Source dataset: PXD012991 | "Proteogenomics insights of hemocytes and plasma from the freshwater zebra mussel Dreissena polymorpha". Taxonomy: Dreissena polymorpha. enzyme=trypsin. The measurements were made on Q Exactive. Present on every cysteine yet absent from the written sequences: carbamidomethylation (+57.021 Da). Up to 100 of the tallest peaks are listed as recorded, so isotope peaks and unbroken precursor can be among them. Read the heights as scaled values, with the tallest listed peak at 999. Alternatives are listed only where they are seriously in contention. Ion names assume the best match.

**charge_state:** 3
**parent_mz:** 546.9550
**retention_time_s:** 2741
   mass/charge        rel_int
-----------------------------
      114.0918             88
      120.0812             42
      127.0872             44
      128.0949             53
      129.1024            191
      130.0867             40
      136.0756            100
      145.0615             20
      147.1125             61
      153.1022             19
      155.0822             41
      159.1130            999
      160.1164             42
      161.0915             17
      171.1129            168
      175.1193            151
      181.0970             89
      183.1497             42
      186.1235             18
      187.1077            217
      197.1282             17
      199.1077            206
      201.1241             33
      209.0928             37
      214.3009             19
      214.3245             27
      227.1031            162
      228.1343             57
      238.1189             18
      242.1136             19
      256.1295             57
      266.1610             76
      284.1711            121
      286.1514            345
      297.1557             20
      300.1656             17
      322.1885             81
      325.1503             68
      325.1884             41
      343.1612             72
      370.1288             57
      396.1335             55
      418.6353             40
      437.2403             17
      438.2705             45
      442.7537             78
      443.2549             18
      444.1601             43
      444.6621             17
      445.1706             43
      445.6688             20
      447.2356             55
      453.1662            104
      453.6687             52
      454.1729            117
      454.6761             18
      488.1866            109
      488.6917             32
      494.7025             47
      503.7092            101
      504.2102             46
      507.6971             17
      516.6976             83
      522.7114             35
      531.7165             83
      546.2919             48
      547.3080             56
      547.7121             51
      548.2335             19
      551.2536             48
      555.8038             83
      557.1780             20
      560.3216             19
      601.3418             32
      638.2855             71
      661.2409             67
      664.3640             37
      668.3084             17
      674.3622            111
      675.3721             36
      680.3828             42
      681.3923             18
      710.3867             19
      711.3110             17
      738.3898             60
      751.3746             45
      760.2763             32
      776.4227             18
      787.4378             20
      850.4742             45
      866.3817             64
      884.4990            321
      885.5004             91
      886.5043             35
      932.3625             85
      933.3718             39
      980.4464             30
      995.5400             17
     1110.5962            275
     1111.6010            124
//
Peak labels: 159.1130 a2, 884.4990 y7, 1110.5962 y9, 187.1077 b2, 129.1024 y1-H2O, 1111.6010 y9 isotope, 284.1711 y2, 674.3622 y5, 136.0756 Y immonium, 885.5004 y7 isotope, 555.8038 y9^2+, 442.7537 y7^2+, 266.1610 y2-H2O, 343.1612 internal SGPT, 147.1125 y1, 738.3898 internal PINLYH, 256.1295 b3-H2O, 447.2356 y3, 438.2705 internal PINL, 160.1164 a2 isotope, 325.1884 internal PIN, 130.0867 y1-NH3, 664.3640 internal PEPINL, 886.5043 y7 2nd isotope, 787.4378 y6, 560.3216 y4, 242.1136 internal SGP, 443.2549 y7^2+ isotope, 995.5400 y8-H2O, 437.2403 internal PEPI
Peptide call: SVSGPTPEPINLYHK [99%]
Theoretical neutral mass: 1637.8413 Da; Matched intensity: 47%; Backbone bonds with an ion: 9 of 14; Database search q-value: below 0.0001; Protein match: Microtubule-associated protein futsch (DPMN_103399, A0A9D4H9P8); Species: Dreissena polymorpha; Measured neutral mass: 1637.843 Da; Order taken from the database: S1-V2, S3-T6, P7-E8